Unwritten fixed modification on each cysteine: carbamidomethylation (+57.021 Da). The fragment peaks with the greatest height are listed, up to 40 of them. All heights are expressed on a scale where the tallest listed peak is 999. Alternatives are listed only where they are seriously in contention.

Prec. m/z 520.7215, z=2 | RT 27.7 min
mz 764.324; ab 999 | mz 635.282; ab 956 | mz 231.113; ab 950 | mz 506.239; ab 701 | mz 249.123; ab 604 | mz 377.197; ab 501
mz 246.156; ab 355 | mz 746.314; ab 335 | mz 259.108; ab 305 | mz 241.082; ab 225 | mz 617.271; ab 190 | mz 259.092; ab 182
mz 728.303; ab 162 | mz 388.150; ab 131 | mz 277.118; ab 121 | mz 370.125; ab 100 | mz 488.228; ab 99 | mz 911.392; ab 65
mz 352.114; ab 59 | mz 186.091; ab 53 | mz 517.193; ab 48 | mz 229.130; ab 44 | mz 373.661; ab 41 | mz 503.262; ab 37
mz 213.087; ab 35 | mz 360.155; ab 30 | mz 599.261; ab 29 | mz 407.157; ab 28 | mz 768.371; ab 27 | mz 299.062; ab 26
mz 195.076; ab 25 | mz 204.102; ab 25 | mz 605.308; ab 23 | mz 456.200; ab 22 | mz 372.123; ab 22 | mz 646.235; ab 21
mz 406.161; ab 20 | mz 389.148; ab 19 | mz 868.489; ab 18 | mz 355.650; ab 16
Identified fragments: 246.156 is y(2) +AR; 377.197 is y(3) +M; 506.239 is y(4) +E; 635.282 is y(5) +E; 764.324 is y(6) +E; 911.392 is y(7) +F; 456.200 is y(7)²⁺; 277.118 is b(2) +EF; 406.161 is b(3) +E; 229.130 is y(2)-NH3; 488.228 is y(4)-H2O; 617.271 is y(5)-H2O; 746.314 is y(6)-H2O; 373.661 is y(6)-H2O²⁺; 259.108 is b(2)-H2O; 388.150 is b(3)-H2O; 517.193 is b(4)-H2O; 646.235 is b(5)-H2O; 249.123 is a(2); 241.082 is int EE-H2O; 259.092 is int EE
ID: EFEEEMAR, confident, 99%
Chemical formula: C43H65N11O17S | Theoretical neutral mass: 1039.4281 Da | Mass error: +0.4 ppm | Bond coverage: 6 of 7 | Source protein: MICOS complex subunit MIC60 (CTHT_0073820, G0SHY5) | Location: 415-422 | Protein's organism: Chaetomium thermophilum

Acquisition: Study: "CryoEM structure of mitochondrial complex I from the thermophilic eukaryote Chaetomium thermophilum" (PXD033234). Derived from Thermochaetoides thermophila. Sample details: material: purified mitochondrial complex I. Protease for the digest: trypsin. Acquired on Orbitrap Fusion Lumos with HCD.